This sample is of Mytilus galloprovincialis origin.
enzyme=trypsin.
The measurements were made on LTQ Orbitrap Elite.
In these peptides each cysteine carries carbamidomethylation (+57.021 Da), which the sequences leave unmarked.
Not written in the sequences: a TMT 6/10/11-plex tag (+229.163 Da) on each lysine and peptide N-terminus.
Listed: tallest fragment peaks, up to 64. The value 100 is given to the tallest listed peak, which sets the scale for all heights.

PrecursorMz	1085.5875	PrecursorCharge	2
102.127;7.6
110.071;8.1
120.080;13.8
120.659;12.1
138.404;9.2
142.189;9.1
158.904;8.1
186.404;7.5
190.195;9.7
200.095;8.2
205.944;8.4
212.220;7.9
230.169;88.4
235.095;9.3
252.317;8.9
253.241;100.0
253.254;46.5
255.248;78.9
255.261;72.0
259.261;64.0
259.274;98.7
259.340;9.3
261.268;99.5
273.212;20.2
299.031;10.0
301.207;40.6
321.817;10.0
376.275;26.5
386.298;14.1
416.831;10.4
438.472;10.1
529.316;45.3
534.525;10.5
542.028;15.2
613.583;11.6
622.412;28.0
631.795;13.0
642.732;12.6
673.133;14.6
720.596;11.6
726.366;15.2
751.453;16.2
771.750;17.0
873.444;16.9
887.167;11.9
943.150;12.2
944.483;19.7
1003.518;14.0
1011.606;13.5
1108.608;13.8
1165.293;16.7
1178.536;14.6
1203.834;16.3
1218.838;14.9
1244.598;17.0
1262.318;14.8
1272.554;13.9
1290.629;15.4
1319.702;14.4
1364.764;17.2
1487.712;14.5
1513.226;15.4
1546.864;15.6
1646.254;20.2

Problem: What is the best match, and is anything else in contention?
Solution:
  AIDETNASQFLEVFK (confidence 0.99)

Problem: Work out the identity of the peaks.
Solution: 230.169 (intact tag), 529.316 (b3+), 301.207 (b1+), 622.412 (y3+), 376.275 (y1+), 273.212 (a1+), 944.483 (b7+), 873.444 (b6+), 751.453 (y4+), 386.298 (a2+), 120.080 (imm F), 1011.606 (y6+)

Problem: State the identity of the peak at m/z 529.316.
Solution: The ion b3+ accounts for m/z 529.316: the first 3 residues (AID), charge 1+.

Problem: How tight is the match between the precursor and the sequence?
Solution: The theoretical value, m/z 1085.5934, yields a relative error of -5.5 ppm.

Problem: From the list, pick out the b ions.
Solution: b1, b3, b6 and b7.

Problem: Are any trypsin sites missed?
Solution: Missed cleavages: none.